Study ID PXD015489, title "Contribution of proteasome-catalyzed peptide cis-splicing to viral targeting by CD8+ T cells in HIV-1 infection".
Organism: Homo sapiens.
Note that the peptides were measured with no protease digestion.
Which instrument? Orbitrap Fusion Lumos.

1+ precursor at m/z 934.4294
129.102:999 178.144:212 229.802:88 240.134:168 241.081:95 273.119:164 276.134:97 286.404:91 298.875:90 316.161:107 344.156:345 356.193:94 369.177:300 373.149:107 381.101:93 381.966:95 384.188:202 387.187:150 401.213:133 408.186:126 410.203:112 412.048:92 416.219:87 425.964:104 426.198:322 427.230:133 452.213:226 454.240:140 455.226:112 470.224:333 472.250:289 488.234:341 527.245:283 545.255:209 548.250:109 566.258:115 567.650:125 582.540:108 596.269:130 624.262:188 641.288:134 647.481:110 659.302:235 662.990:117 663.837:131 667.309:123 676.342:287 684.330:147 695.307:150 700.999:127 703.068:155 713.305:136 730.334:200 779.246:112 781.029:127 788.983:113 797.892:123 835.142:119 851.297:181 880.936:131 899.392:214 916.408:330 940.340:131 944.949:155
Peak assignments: y2 +AW at 276.134, y5 +TGN at 548.250, y6 +K at 676.342, b3 +EEK at 387.187, b4 +T at 488.234, b5 +G at 545.255, b6 +N at 659.302, b7 +A at 730.334, b4-H2O at 470.224, b5-H2O at 527.245, b6-H2O at 641.288, b7-NH3 at 713.305, precursor-H2O at 916.408, TGN internal at 273.119, TGNA internal at 344.156, KTGN internal at 401.213
Best hit: EEKTGNAW
Reliability: high
Modifications: none | Monoisotopic mass: 933.4192 Da | Mass error: +3.1 ppm | Share of listed intensity explained: 31% | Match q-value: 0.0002 | Protein: Poly [ADP-ribose] polymerase 1 (PARP1, P09874) | Taxon: Homo sapiens | Neutral mass: 933.422 Da | Residues whose order the peaks leave open: none